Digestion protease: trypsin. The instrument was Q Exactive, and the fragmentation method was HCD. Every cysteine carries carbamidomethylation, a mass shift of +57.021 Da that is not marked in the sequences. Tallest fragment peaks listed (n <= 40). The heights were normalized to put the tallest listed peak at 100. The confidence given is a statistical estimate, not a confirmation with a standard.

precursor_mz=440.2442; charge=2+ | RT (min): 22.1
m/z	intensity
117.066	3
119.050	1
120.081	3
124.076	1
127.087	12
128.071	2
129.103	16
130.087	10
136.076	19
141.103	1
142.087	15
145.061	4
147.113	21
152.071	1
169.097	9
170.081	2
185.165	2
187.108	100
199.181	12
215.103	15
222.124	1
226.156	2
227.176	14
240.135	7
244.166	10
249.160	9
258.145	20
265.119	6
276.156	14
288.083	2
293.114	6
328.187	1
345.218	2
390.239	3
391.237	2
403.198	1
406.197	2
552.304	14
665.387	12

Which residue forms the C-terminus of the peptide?
Lysine, symbol K.

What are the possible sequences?
DVILYEK [85%]

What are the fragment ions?
- 187.108: a2
- 147.113: y1
- 258.145: y2-H2O
- 136.076: Imm-Y
- 129.103: y1-H2O
- 215.103: b2
- 276.156: y2
- 552.304: y4
- 227.176: internal-IL
- 199.181: internal-IL-CO
- 665.387: y5
- 130.087: y1-NH3
- 265.119: internal-YE-CO
- 293.114: internal-YE
- 390.239: internal-ILY
- 406.197: internal-LYE
- 328.187: b3

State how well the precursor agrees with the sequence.
The calculated m/z comes out at 440.2447, for an error of -1.2 ppm.